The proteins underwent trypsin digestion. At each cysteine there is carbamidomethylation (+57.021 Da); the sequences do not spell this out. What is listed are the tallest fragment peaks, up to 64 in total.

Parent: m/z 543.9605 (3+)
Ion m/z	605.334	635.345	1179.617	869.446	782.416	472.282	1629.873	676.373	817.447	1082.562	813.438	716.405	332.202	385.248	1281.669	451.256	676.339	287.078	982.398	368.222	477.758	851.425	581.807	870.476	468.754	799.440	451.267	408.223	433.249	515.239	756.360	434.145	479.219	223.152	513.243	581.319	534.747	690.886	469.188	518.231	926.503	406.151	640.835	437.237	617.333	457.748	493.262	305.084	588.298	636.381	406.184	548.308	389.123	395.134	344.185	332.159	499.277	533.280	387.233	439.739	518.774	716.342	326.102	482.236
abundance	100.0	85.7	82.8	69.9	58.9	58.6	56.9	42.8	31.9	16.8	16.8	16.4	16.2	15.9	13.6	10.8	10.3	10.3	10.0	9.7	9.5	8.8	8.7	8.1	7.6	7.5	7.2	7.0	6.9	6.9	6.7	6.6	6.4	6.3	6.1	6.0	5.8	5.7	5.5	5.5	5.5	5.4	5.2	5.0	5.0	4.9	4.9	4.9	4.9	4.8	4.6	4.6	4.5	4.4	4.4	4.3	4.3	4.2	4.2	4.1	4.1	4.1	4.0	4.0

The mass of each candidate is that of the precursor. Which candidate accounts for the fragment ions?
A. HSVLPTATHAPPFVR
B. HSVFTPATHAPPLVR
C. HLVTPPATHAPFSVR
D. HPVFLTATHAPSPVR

C - HLVTPPATHAPFSVR.

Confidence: 0.99
Peak annotations:
223.152 → a2+
332.159 → int. PFS
332.202 → b3-H2O+
344.185 → y3-NH3+
433.249 → b4-H2O+
451.267 → b4+
457.748 → y8++
468.754 → b9-H2O++
477.758 → b9++
493.262 → y9++
533.280 → y10-NH3++
548.308 → b5+
581.319 → y11-H2O++
581.807 → y11-NH3++
605.334 → y5+
635.345 → b12++
640.835 → y12++
676.373 → y6+
716.405 → b7+
799.440 → b8-H2O+
813.438 → y7+
817.447 → b8+
1082.562 → y10+
1179.617 → y11+
1629.873 → p+